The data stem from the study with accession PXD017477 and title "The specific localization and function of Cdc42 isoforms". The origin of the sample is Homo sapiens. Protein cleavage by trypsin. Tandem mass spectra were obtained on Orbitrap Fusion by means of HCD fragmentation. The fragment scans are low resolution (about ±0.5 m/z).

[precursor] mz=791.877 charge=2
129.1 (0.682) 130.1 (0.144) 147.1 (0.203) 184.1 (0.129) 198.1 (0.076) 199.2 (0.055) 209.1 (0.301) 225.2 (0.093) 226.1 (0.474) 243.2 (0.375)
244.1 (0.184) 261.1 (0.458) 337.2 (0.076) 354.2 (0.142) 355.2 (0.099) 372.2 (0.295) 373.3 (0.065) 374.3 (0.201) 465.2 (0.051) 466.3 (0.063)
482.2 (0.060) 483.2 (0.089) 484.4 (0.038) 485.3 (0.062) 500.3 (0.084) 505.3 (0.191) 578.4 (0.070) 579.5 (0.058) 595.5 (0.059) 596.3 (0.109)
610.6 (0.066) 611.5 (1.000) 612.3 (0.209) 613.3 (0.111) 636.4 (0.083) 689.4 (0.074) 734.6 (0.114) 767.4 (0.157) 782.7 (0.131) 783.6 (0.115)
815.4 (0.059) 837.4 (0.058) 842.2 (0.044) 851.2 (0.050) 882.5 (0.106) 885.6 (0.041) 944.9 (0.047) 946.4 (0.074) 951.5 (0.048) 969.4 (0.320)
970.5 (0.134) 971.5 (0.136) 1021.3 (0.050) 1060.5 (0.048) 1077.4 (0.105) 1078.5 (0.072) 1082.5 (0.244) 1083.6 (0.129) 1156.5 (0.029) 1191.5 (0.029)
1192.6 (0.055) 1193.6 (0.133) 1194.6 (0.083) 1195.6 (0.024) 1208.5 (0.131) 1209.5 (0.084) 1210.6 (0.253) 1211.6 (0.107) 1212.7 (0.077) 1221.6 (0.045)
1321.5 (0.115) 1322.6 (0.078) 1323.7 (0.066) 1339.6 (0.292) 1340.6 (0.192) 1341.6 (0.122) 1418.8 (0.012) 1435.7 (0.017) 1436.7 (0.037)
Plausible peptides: {"NKEQLSDMMMINK at M+1": "90%"}
Modifications: none
Elemental formula: C64H112N18O22S3
Share of listed intensity explained: 64%
Bonds covered: 12 of 12
Precursor neutral mass: 1581.739 Da (M+1 peak)
Residues the ladder does not order: none
Peaks accounted for: 129.1 is y(1)-H2O; 226.1 is b(2)-NH3; 261.1 is y(2); 243.2 is b(2); 969.4 is y(8); 372.2 is b(3); 1339.6 is y(11); 1210.6 is y(10); 1082.5 is y(9); 147.1 is y(1); 374.3 is y(3); 1340.6 is y(11) iso1; 505.3 is y(4); 767.4 is y(6); 354.2 is b(3)-H2O; 970.5 is y(8) iso1; 1193.6 is y(10)-NH3; 1208.5 is b(10); 1083.6 is y(9) iso1; 1321.5 is b(11); 734.6 is y(12) 2+; 613.3 is b(5); 596.3 is b(5)-NH3; 1211.6 is y(10) iso1; 882.5 is y(7); 1077.4 is b(9); 225.2 is b(2)-H2O; 483.2 is b(4)-NH3; 1209.5 is b(10) iso1; 500.3 is b(4); 636.4 is y(5); 1194.6 is y(10)-NH3 iso1; 946.4 is b(8); 1078.5 is b(9) iso1; 373.3 is b(3) iso1; 485.3 is y(8) 2+; 482.2 is b(4)-H2O; 815.4 is b(7); 1192.6 is y(10)-H2O; 951.5 is y(8)-H2O; 1060.5 is b(9)-NH3; 484.4 is b(4)-NH3 iso1; 1191.5 is b(10)-NH3; 1435.7 is b(12); 1418.8 is b(12)-NH3